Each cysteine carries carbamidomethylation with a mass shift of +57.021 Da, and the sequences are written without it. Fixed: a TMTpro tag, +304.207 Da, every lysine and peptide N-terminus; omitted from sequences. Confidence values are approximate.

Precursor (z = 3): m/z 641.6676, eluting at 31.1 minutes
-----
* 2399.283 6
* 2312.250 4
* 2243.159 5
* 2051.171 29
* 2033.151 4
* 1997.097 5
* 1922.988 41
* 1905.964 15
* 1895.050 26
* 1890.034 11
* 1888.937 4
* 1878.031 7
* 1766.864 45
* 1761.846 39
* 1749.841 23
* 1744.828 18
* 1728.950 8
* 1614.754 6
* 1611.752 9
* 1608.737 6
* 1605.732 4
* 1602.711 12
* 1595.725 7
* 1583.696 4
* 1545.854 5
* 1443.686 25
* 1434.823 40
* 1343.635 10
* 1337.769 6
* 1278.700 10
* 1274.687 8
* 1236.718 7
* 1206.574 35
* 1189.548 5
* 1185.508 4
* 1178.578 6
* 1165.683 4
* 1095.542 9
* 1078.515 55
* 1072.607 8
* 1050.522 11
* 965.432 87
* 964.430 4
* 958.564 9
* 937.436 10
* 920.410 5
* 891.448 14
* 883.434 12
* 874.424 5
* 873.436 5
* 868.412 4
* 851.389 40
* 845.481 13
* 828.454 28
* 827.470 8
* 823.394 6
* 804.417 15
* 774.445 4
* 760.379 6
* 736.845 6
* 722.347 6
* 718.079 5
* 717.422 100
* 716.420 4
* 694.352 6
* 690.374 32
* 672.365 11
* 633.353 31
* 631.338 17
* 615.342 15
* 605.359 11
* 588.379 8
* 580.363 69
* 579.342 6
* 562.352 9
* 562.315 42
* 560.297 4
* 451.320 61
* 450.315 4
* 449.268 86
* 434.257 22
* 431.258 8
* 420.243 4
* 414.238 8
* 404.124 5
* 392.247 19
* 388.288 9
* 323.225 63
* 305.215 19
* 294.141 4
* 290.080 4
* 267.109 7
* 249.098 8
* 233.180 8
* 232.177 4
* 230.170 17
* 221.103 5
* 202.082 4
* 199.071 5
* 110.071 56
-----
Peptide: EQCENLQHEK (prob. 99%)
Chemical formula: C68[13C]14H133N19[15N]4O27S
Calculated mass: 1921.9813 Da
Error: -0.2 ppm
Species: Rattus norvegicus
Measured neutral mass: 1921.981 Da
What each peak is:
110.07  H immonium
249.10  internal HE-H2O
267.11  internal HE
290.08  internal CE
305.22  cleaved tag
404.12  internal CEN
414.24  y(4)-H2O++
434.26  b(1)
451.32  y(1)
562.32  b(2)
562.35  y(2)-H2O
580.36  y(2)
694.35  a(3)
717.42  y(3)
722.35  b(3)
736.85  b(9)++
823.39  a(4)
827.47  y(4)-H2O
828.45  y(4)-NH3
845.48  y(4)
851.39  b(4)
937.44  a(5)
958.56  y(5)
965.43  b(5)
1050.52  a(6)
1072.61  y(6)
1078.52  b(6)
1178.58  a(7)
1189.55  b(7)-NH3
1206.57  b(7)
1343.64  b(8)
1922.99  prec

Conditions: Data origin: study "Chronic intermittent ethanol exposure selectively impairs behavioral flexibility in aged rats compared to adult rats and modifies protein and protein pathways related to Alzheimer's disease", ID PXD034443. Derived from Rattus norvegicus. Recorded for this sample: material: hippocampus; time: young adult (8 weeks old at start); tmt mix: ethanol gavage and water gavage rats; fraction: 12. Peptides were produced with trypsin as the protease. Acquisition was done on Q Exactive HF.